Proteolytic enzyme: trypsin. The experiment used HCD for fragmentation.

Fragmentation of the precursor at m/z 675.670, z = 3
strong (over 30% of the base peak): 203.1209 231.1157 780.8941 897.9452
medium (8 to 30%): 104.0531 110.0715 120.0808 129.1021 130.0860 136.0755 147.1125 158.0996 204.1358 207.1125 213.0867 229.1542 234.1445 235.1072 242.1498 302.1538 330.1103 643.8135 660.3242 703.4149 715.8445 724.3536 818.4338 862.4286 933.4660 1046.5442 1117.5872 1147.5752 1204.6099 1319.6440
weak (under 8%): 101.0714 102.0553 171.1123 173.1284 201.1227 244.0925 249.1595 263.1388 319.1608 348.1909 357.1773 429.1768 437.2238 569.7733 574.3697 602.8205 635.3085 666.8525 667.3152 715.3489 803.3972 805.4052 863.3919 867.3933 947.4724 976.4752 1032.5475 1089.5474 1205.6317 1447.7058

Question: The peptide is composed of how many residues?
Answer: A total of 18 residues.

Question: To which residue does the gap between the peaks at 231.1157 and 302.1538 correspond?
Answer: A gap of 71.0381 fits alanine (A), residue mass 71.0371.

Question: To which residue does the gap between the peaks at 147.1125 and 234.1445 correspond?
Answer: It works out to 87.0320, which fits serine (S) (residue mass 87.0320).

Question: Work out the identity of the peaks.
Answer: y1 +K (147.11), y2 +S (234.14), y5 +RLA (574.37), y6 +E (703.41), y7 +D (818.43), y8 +D (933.47), y9 +L (1046.54), y10 +A (1117.59), y11 +S (1204.61), y12 +D (1319.64), y12++ (660.32), y13 +Q (1447.71), y13++ (724.35), y14++ +L (780.89), y15++ +Y (862.43), y16++ +A (897.95), y17++ +V (947.47), b2 +MV (231.12), b3 +A (302.15), y1-H2O (129.10), y1-NH3 (130.09), y4-NH3++ (201.12), y13-H2O++ (715.35), y13-NH3++ (715.84), a2 (203.12), int VA (171.11), int AY-CO (207.11), int AY (235.11), int LQ (242.15), int QD (244.09), int AYL (348.19), int LQD (357.18), immonium Q (101.07), immonium E (102.06), immonium M (104.05), immonium Y (136.08)

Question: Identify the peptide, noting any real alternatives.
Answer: MVAYLQDSALDDERLASK (prob. 99%)

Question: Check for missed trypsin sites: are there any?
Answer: 1 found, after R14.

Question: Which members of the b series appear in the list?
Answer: b2 and b3.

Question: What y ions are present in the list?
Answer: y1, y2, y5, y6, y7, y8, y9, y10, y11, y12, y13, y14, y15, y16 and y17.